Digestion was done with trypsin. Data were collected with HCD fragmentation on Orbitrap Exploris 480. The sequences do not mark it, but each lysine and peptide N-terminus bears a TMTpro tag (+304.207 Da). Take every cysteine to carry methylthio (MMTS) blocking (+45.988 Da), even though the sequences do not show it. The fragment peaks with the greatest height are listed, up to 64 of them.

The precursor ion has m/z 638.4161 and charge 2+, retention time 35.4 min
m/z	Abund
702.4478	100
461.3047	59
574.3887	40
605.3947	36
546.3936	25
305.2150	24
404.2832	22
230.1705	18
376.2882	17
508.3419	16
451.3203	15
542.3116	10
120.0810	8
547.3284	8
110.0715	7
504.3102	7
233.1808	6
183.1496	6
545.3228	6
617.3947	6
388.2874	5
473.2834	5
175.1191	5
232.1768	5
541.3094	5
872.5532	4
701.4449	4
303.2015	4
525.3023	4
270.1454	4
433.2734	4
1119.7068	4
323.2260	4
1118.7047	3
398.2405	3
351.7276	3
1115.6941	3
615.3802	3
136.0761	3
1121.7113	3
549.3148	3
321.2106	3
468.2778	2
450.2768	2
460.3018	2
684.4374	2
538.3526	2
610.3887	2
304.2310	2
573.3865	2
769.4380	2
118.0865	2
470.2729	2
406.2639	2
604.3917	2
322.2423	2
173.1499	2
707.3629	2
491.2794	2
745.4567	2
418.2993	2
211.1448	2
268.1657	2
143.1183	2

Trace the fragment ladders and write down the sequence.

The precursor ion (m/z 638.4161, charge 2+) has a neutral mass of 1274.818 Da.

The y-ion series, read from the C-terminus, with a start of 19.018 (water plus a proton):
y1 451.3203: +432.3025 = K(+304.21)
y2 508.3419: +57.0216 = G
y3 605.3947: +97.0528 = P
y4 702.4478: +97.0531 = P
y6 872.5532: +170.1054 = a gap consistent with A + V, or G + L/I
Gap between the last y ion and the whole peptide (MH+): 403.27 = V with the terminal +304.21

With a proton (1.007) as the starting point, the b ladder from the N-terminus reads:
b1 404.2832: +403.2759 = V with the terminal +304.21
b2 461.3047: +57.0215 = G
b3 574.3887: +113.0840 = L/I

VGLPPGK, calculated mass 1274.821 Da, is the peptide that was matched. The mass differences alone cannot distinguish L from I.

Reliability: near certain
Assigned peaks: 702.4478 y4; 461.3047 b2; 574.3887 b3; 605.3947 y3; 546.3936 a3; 305.2150 intact tag; 404.2832 b1; 376.2882 a1; 508.3419 y2; 451.3203 y1; 183.1496 int(LP-CO); 872.5532 y6; 351.7276 y4^2+; 684.4374 y4-H2O; 211.1448 int(LP); 268.1657 int(GLP)